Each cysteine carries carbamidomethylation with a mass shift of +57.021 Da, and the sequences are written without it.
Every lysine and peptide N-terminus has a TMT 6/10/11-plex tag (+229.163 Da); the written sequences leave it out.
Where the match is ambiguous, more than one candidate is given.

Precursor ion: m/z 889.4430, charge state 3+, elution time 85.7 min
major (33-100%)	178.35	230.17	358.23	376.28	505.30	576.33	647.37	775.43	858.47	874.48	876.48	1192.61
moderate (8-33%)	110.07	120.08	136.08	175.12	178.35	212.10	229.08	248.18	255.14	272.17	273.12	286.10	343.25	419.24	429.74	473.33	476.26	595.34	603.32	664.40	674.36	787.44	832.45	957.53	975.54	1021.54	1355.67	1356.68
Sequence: QFAAQTVGNTYGNFSLATM(ox)FPR 90%
Modifications: oxidation on M19
Calculated mass: 2665.3162 Da
Error: -3.4 ppm
Share of listed intensity explained: 73%
Measured neutral mass: 2665.307 Da
Labelled peaks: 175.12 is y1+, 272.17 is y2+, 419.24 is y3+, 358.23 is b1+, 505.30 is b2+, 576.33 is b3+, 647.37 is b4+, 775.43 is b5+, 876.48 is b6+, 975.54 is b7+, 255.14 is y2-NH3+, 603.32 is y5-CH4SO+, 674.36 is y6-CH4SO+, 787.44 is y7-CH4SO+, 874.48 is y8-CH4SO+, 1021.54 is y9-CH4SO+, 1192.61 is y11-CH4SO+, 1355.67 is y12-CH4SO+, 858.47 is b6-H2O+, 957.53 is b7-H2O+, 273.12 is GNT internal, 120.08 is Imm-F, 136.08 is Imm-Y, 230.17 is cleaved tag, 1356.68 is y12-CH4SO+ isotope

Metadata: Organisms in this study: Homo sapiens and Mus musculus. Conditions of this sample: material: patient-derived xenograft tumor; clinical group: ER-positive breast cancer; fraction: 04. The digesting enzyme was trypsin. Instrument: LTQ Orbitrap (fragmentation by HCD).